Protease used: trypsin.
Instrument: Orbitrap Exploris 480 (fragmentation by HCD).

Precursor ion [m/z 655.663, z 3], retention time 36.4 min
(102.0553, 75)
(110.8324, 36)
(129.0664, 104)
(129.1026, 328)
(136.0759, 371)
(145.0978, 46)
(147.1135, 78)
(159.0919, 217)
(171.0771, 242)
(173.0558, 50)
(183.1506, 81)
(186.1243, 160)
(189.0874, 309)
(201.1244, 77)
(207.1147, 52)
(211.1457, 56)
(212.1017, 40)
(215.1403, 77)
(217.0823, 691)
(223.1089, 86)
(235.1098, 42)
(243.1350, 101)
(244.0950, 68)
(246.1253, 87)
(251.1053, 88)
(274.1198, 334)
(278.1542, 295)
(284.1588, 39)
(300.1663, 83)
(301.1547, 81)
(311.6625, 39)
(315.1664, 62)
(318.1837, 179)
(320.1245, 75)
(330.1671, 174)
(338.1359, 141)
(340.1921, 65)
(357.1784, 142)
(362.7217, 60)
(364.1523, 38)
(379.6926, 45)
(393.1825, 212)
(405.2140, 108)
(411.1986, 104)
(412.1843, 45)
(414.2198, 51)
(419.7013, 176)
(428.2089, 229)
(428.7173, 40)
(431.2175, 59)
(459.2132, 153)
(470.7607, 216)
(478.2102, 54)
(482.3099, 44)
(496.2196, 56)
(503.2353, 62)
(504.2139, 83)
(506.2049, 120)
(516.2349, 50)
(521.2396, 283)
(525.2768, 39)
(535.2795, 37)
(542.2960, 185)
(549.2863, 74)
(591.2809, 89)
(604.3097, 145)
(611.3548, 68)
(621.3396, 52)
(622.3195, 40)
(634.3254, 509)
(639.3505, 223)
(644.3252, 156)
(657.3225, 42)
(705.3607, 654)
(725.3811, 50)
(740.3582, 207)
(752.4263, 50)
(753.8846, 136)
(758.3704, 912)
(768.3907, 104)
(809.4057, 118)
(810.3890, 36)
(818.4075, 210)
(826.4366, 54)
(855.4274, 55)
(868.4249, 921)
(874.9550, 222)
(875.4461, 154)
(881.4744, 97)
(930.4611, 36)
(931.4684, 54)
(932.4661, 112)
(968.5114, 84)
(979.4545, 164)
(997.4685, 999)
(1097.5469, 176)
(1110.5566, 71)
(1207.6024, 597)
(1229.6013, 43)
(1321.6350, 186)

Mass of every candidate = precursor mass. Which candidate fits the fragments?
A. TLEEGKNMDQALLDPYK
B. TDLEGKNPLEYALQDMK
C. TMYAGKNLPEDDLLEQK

B
Matched b and y ions per candidate: 3 for A, 29 for B and 3 for C.

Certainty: confident
Interpreted peaks: 102.0553 [immonium E] | 129.1026 [y1-H2O] | 136.0759 [immonium Y] | 147.1135 [y1] | 183.1506 [internal PL-CO] | 186.1243 [internal GK] | 189.0874 [a2] | 207.1147 [internal YA-CO] | 211.1457 [internal PL] | 212.1017 [internal NP] | 215.1403 [internal LE-CO] | 217.0823 [b2] | 235.1098 [internal YA] | 243.1350 [internal LE] | 244.0950 [internal QD] | 278.1542 [y2] | 300.1663 [internal GKN] | 315.1664 [internal EGK] | 330.1671 [b3] | 357.1784 [internal LQD] | 364.1523 [internal EYA] | 379.6926 [b7++] | 393.1825 [y3] | 419.7013 [b8-NH3++] | 428.2089 [b8++] | 431.2175 [a4] | 459.2132 [b4] | 503.2353 [y4-H2O] | 504.2139 [y4-NH3] | 516.2349 [b5] | 521.2396 [y4] | 549.2863 [b10++] | 604.3097 [y10++] | 634.3254 [y5] | 644.3252 [b6] | 657.3225 [b12-H2O++] | 705.3607 [y6] | 725.3811 [y12++] | 740.3582 [b7-H2O] | 753.8846 [y13++] | 758.3704 [b7] | 809.4057 [y14-H2O++] | 818.4075 [y14++] | 855.4274 [b8] | 868.4249 [y7] | 874.9550 [y15++] | 932.4661 [y16++] | 968.5114 [b9] | 979.4545 [y8-H2O] | 997.4685 [y8] | 1097.5469 [b10] | 1110.5566 [y9] | 1207.6024 [y10] | 1321.6350 [y11]